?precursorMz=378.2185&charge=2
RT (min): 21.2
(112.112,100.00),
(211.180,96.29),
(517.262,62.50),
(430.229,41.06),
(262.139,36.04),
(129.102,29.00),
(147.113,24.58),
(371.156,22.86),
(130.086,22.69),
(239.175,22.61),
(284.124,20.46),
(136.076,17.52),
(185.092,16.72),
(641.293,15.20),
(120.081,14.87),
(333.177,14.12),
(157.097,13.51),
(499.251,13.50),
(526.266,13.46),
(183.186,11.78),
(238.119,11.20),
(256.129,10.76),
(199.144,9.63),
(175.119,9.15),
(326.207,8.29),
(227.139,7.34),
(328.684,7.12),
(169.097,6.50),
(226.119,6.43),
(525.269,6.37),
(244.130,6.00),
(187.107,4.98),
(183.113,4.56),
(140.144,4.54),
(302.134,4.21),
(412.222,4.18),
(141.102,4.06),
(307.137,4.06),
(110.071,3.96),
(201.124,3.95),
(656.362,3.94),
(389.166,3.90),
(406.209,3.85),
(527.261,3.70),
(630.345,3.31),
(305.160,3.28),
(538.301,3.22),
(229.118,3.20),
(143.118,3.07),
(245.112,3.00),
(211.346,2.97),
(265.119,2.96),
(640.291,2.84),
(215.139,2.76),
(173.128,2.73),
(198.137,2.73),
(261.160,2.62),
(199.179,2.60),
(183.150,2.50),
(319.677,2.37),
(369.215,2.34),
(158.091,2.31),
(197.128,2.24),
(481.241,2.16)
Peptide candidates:
1) (+26.02)-VLSPADK (85%)
2) other (15%)
PTMs: an acetaldehyde adduct on the N-terminus | Calculated monoisotopic mass: 754.4225 Da | Precursor mass error: -0.1 ppm | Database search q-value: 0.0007 | Source protein: Hemoglobin subunit alpha (HBA1, P69905) | Location: 2-8 | Protein's organism: Homo sapiens | Measured neutral mass: 754.422 Da | Order taken from the database: none
Fragment assignments:
(112.112,100.00) ?,
(211.180,96.29) a2,
(517.262,62.50) y5,
(430.229,41.06) y4,
(262.139,36.04) y2,
(129.102,29.00) y1-H2O,
(147.113,24.58) y1,
(371.156,22.86) internal-SPAD,
(130.086,22.69) y1-NH3,
(239.175,22.61) b2,
(284.124,20.46) internal-PAD,
(136.076,17.52) ?,
(185.092,16.72) internal-SP,
(641.293,15.20) ?,
(120.081,14.87) ?,
(333.177,14.12) y3,
(157.097,13.51) internal-SP-CO,
(499.251,13.50) y5-H2O,
(526.266,13.46) ?,
(183.186,11.78) ?,
(238.119,11.20) internal-SPA-H2O,
(256.129,10.76) internal-SPA,
(199.144,9.63) ?,
(175.119,9.15) ?,
(326.207,8.29) b3,
(227.139,7.34) ?,
(328.684,7.12) ?,
(169.097,6.50) internal-PA,
(226.119,6.43) ?,
(525.269,6.37) ?,
(244.130,6.00) y2-H2O,
(187.107,4.98) ?,
(183.113,4.56) internal-LS-H2O,
(140.144,4.54) ?,
(302.134,4.21) ?,
(412.222,4.18) y4-H2O,
(141.102,4.06) internal-PA-CO,
(307.137,4.06) ?,
(110.071,3.96) ?,
(201.124,3.95) internal-LS,
(656.362,3.94) ?,
(389.166,3.90) ?,
(406.209,3.85) ?,
(527.261,3.70) ?,
(630.345,3.31) y6,
(305.160,3.28) ?,
(538.301,3.22) ?,
(229.118,3.20) ?,
(143.118,3.07) ?,
(245.112,3.00) y2-NH3,
(211.346,2.97) ?,
(265.119,2.96) ?,
(640.291,2.84) ?,
(215.139,2.76) ?,
(173.128,2.73) internal-LS-CO,
(198.137,2.73) ?,
(261.160,2.62) ?,
(199.179,2.60) ?,
(183.150,2.50) ?,
(319.677,2.37) ?,
(369.215,2.34) precursor-H2O²⁺,
(158.091,2.31) ?,
(197.128,2.24) ?,
(481.241,2.16) ?

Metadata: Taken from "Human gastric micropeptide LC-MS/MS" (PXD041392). Sample: Homo sapiens. Sample details: extract: 3-10 kDa ultrafiltration fraction. Proteins were digested with trypsin. MS/MS on Orbitrap Fusion Lumos, fragmentation by HCD.